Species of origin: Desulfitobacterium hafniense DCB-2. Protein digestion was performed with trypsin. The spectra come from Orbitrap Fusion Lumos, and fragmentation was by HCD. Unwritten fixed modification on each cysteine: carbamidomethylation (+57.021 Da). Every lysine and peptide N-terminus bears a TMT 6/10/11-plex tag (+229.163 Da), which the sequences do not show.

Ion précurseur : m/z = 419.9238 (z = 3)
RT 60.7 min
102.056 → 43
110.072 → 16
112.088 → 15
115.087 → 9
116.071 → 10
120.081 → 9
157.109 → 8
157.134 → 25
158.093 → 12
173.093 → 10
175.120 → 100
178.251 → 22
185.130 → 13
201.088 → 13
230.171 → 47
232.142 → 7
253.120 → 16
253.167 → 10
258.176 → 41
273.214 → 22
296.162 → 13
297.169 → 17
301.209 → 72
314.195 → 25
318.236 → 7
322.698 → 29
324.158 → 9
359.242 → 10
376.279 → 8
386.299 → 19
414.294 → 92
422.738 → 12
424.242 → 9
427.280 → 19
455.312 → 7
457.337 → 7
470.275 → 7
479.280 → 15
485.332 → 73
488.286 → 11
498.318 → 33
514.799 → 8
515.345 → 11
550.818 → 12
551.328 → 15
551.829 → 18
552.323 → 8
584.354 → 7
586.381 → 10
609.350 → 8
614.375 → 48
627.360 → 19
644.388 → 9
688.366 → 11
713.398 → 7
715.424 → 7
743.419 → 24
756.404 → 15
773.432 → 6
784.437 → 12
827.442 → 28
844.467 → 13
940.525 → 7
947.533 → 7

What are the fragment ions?
* 175.12 = y1
* 414.29 = b2
* 485.33 = b3
* 301.21 = b1
* 614.38 = b4
* 230.17 = whole tag
* 102.06 = Imm-E
* 258.18 = y4^2+
* 498.32 = y4-NH3
* 322.70 = y5^2+
* 827.44 = y7-NH3
* 157.13 = int IA-CO
* 314.20 = y2-NH3
* 743.42 = b5
* 273.21 = a1
* 627.36 = y5-NH3
* 386.30 = a2
* 427.28 = y3-NH3
* 112.09 = Imm-R-NH3
* 756.40 = y6-NH3
* 479.28 = y8^2+
* 844.47 = y7
* 201.09 = int AE
* 185.13 = int IA
* 422.74 = y7^2+
* 158.09 = y1-NH3
* 515.35 = y4
* 586.38 = a4
* 173.09 = int AE-CO
* 644.39 = y5
* 157.11 = y1-H2O
* 470.28 = y8-H2O^2+
* 940.53 = y8-NH3
* 715.42 = a5
* 457.34 = a3
* 773.43 = y6

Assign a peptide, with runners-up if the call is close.
AIAEEAIRR (99%)

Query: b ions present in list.
b1, b2, b3, b4 and b5.

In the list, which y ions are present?
y1, y4, y5, y6, y7 and y8.

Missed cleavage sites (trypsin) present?
The missed-cleavage count is 1, with no cut after R8.